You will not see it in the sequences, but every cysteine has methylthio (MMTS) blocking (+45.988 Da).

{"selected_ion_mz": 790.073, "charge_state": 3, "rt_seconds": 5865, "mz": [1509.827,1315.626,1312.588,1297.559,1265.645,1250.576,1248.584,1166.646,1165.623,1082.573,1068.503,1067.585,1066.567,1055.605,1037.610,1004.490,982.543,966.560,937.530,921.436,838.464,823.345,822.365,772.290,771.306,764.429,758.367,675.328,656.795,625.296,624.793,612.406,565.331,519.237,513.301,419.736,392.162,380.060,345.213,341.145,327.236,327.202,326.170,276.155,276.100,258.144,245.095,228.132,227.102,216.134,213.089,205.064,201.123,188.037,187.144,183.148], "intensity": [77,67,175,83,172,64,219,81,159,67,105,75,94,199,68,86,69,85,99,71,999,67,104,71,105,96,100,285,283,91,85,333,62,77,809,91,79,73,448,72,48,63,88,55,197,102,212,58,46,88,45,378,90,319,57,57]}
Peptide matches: {"GM[Oxidation]AELNVQESKVEVPEVPAPTK": "high"}
Formula: C102H170N26O36S
Calculated mass: 2367.1992 Da
Share of listed intensity explained: 45%
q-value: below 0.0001
From protein: Ribonucleoside-diphosphate reductase large chain 1 (RNR1, P21524)
Organism: Saccharomyces cerevisiae
Peak assignments: 205.06 (b(2)), 216.13 (internal SK), 227.10 (internal PE), 228.13 (internal LN), 276.10 (b(3)), 326.17 (internal EVP), 327.20 (y(3)-H2O), 341.15 (b(4)-CH4SO), 345.21 (y(3)), 419.74 (y(8)^2), 513.30 (y(5)), 838.46 (y(8)), 937.53 (y(9)), 982.54 (y(18)^2), 1066.57 (y(10)), 1082.57 (y(20)^2), 1509.83 (y(14))

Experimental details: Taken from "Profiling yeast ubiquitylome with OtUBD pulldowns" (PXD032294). Source organism: Saccharomyces cerevisiae. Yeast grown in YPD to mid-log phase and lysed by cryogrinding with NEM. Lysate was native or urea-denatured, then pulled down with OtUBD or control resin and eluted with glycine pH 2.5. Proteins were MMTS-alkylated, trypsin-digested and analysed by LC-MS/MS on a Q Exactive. Conditions of this sample: material: whole cell lysate, affinity pulldown eluate; medium: YPD; time: mid-exponential phase. Digestion protease: trypsin. The peptides were measured on Q Exactive.